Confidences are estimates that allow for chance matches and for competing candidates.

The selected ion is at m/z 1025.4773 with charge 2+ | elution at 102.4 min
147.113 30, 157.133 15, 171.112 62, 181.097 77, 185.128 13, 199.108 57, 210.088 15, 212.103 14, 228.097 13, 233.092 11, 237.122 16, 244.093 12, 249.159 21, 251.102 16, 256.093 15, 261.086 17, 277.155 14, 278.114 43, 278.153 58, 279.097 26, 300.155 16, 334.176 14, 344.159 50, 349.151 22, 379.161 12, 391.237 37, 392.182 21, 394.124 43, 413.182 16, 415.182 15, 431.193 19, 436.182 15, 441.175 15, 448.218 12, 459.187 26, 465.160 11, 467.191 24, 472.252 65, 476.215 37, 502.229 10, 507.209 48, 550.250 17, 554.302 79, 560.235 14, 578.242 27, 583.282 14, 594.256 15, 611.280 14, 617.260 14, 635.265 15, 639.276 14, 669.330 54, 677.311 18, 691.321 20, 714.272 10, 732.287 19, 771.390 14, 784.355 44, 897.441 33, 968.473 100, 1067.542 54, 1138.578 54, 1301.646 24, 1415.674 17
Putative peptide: DGTPTYNYAVAIDDYLMK
Match probability: 99%
Modified residues: none | Calculated monoisotopic mass: 2048.9401 Da | Error: -0.0 ppm | Matched intensity: 52% | From protein: Glutamate--tRNA ligase (gltX, A0A0B6ADX5) | Residues: 191-208 | Species: Priestia megaterium | Precursor neutral mass: 2048.940 Da | Order not fixed by the main ion series: D1-Y6
Explained peaks: 147.113 is y1 | 256.093 is b3-H2O | 278.153 is y2 | 300.155 is int. TPT | 334.176 is int. YAV | 349.151 is int. NYA | 379.161 is int. TYN | 391.237 is y3 | 392.182 is int. DYL | 394.124 is int. DDY | 415.182 is int. AIDD | 441.175 is int. YNY | 448.218 is int. NYAV | 476.215 is int. PTYN | 507.209 is int. IDDY | 554.302 is y4 | 617.260 is b6-H2O | 635.265 is b6 | 639.276 is int. PTYNY | 669.330 is y5 | 732.287 is b7-NH3 | 784.355 is y6 | 897.441 is y7 | 968.473 is y8 | 1067.542 is y9 | 1138.578 is y10 | 1301.646 is y11 | 1415.674 is y12

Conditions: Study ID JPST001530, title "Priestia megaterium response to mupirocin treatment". This sample is of Priestia megaterium NBRC 15308 = ATCC 14581 origin. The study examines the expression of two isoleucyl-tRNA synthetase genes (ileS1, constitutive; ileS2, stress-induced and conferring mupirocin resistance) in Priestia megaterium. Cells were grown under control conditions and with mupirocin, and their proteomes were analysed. Sample details: strain: NBRC 15308 (ATCC 14581). The digest was prepared with trypsin. What were the spectra measured on? Q Exactive.